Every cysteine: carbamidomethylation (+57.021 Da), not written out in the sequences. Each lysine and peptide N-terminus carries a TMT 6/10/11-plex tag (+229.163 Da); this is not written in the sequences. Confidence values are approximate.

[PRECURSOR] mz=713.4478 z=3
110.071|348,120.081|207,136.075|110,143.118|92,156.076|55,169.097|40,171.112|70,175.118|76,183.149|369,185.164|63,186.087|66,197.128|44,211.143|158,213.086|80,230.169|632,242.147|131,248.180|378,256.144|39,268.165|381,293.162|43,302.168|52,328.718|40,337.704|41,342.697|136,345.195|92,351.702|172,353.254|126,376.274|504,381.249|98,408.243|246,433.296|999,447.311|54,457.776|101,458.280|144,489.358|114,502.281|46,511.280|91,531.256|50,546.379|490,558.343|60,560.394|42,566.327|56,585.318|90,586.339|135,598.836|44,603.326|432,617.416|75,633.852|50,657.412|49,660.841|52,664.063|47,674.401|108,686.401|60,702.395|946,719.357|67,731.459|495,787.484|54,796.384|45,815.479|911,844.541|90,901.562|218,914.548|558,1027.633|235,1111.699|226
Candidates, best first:
* GTNTVIVLPIGIGQLGK: very high, 99%
Mods: only the fixed ones
Elemental formula: C92[13C]8H174N22[15N]2O26
Theoretical neutral mass: 2137.3240 Da
Mass error: -1.1 ppm
Matched intensity: 70%
Bonds covered: 12 of 16
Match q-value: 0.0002
Precursor neutral mass: 2137.322 Da
Order taken from the database: G1-N3, P9-I10, G13-Q14
Fragment annotation: 143.12 (internal-IG-28), 171.11 (internal-IG), 183.15 (internal-LP-28), 186.09 (internal-GQ), 211.14 (internal-LP), 230.17 (tag ion), 242.15 (internal-QL), 268.17 (internal-PIG), 376.27 (y(1)), 381.25 (internal-LPIG), 433.30 (y(2)), 502.28 (b(3)), 546.38 (y(3)), 566.33 (internal-PIGIGQ), 585.32 (b(4)-18), 603.33 (b(4)), 657.41 (y(4)-17), 674.40 (a(5)), 702.40 (b(5)), 731.46 (y(5)), 787.48 (a(6)), 815.48 (b(6)), 844.54 (y(6)), 901.56 (y(7)), 914.55 (b(7)), 1027.63 (b(8)), 1111.70 (y(9))

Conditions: Peptides were produced with trypsin as the protease.